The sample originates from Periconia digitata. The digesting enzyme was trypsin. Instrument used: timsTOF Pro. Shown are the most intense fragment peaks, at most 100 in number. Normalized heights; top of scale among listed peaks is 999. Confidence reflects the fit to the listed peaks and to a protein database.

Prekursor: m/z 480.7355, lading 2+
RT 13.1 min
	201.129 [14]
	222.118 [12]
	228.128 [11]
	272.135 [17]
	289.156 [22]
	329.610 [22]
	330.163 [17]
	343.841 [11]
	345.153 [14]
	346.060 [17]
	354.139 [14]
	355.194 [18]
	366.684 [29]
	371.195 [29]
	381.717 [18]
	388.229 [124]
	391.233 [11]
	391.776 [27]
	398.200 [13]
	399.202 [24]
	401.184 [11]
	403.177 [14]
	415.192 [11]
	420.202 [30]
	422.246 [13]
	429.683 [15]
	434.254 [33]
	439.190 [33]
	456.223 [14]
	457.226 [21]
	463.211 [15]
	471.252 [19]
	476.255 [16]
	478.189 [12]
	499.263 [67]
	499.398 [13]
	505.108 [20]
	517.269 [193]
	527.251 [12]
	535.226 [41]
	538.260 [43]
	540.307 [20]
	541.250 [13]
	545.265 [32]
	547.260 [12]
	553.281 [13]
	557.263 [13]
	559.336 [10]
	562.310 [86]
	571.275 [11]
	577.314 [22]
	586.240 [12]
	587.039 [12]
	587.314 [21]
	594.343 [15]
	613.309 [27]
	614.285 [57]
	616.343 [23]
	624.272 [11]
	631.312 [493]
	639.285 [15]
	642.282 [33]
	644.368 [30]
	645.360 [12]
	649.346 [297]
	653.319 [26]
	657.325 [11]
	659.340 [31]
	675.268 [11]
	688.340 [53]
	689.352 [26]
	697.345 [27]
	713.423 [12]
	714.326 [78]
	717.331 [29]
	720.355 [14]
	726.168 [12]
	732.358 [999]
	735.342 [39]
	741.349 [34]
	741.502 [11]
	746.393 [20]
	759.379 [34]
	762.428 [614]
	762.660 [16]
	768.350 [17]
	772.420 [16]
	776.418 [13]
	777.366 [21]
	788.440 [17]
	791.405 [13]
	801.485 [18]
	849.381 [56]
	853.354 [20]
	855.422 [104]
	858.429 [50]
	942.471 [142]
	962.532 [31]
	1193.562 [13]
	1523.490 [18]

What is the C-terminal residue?
Arginine, symbol R.

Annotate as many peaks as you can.
289.156	y2+ +NR
388.229	y3+ +V
517.269	y4+ +E
631.312	y5+ +N
732.358	y6+ +T
366.684	y6++
330.163	b3+ +DLT
272.135	y2-NH3+
499.263	y4-H2O+
614.285	y5-NH3+
768.350	b7-H2O+

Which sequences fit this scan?
DLTNEVNR
P(correct): 95%
Alternatives: nothing close

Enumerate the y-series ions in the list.
y2, y3, y4, y5 and y6.

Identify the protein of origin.
Tyrosinase copper-binding domain-containing protein (PDIGIT_LOCUS9037, A0A9W4UHT5), residues 260 to 267.

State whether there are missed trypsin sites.
Zero missed sites.